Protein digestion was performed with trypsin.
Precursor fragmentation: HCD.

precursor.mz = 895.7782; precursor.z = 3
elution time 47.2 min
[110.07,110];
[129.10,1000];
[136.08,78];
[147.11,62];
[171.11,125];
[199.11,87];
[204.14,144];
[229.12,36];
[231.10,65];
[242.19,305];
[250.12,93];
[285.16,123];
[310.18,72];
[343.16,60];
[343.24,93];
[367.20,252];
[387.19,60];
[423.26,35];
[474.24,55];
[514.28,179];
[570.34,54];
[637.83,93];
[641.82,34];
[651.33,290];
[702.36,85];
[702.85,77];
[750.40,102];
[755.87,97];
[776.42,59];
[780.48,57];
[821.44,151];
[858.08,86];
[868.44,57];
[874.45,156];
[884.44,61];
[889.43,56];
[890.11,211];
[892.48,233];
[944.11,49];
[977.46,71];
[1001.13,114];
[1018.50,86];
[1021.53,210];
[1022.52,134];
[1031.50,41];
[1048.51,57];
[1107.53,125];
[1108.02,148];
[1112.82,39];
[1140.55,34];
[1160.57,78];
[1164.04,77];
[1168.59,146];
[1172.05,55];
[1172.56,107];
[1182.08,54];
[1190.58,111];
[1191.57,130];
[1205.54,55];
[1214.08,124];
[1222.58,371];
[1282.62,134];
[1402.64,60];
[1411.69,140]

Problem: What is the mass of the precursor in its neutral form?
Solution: Using (m/z − 1.00728) × 3, the mass is 2684.313 Da.

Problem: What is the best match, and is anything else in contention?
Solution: {"LKTEGNEQM(+15.99)KVENFEAAVHFYGK": 0.99}

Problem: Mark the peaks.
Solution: 147.11 y1 +K, 204.14 y2 +G, 367.20 y3 +Y, 514.28 y4 +F, 651.33 y5 +H, 750.40 y6 +V, 821.44 y7 +A, 892.48 y8 +A, 1021.53 y9 +E, 1168.59 y10 +F, 1282.62 y11 +N, 641.82 y11(2+), 1411.69 y12 +E, 755.87 y13(2+) +V, 1107.53 y19(2+), 1172.05 y20(2+) +E, 1222.58 y21(2+) +T, 858.08 y22(3+) +K, 242.19 b2 +LK, 343.24 b3 +T, 637.83 b11(2+), 702.36 b12(2+) +E, 129.10 y1-18, 884.44 y15-18(2+), 1190.58 y21-64(2+), 1214.08 y21-17(2+), 874.45 p-64(3+), 890.11 p-17(3+), 171.11 internal AV, 229.12 internal VE, 231.10 internal TE, 343.16 internal VEN, 110.07 immonium H, 136.08 immonium Y, 1172.56 y20(2+) iso1